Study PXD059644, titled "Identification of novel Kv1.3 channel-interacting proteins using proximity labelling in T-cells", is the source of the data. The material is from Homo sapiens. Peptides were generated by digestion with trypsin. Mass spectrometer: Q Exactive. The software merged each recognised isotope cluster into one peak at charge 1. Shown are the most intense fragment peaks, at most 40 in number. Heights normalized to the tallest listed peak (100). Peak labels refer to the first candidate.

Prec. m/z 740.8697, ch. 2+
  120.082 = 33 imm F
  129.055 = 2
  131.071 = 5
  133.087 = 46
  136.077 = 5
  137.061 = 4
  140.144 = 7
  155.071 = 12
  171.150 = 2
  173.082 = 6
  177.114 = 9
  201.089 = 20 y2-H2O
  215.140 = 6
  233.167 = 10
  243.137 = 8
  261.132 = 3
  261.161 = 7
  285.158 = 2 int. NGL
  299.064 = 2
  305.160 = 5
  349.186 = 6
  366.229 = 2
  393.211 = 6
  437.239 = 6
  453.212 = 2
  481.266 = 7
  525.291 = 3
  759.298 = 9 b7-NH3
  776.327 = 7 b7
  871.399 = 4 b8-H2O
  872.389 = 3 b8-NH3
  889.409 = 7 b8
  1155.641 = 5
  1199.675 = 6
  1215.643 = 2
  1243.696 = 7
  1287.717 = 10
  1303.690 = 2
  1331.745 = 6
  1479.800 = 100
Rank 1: QFAEENGLLFLEA
Conf.: 0.60
Precursor neutral mass: 1479.725 Da